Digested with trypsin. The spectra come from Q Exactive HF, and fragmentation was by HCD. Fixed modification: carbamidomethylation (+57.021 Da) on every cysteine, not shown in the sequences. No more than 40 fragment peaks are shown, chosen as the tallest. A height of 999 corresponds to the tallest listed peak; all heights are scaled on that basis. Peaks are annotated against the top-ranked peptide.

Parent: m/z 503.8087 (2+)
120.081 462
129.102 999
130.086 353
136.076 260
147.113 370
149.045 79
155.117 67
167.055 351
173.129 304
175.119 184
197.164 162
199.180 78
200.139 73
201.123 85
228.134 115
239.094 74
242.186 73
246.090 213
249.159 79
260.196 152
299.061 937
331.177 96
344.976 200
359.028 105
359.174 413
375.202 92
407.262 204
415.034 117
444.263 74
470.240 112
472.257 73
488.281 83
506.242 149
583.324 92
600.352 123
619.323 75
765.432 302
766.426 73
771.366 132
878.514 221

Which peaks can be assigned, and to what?
m/z 147.113: y1
m/z 260.196: y2
m/z 407.262: y3
m/z 765.432: y6
m/z 878.514: y7
m/z 242.186: b2
m/z 600.352: b5
m/z 129.102: y1-H2O
m/z 130.086: y1-NH3
m/z 583.324: b5-NH3
m/z 359.174: FPN internal
m/z 375.202: NFL internal
m/z 472.257: LFPN internal
m/z 506.242: FPNF internal
m/z 120.081: immonium F

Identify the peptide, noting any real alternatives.
KLFPNFLK (confidence 98%)

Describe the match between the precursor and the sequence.
Theoretical m/z = 503.8078, thus error = +1.7 ppm.

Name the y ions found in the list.
y1, y2, y3, y6 and y7.

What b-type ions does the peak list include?
b2 and b5.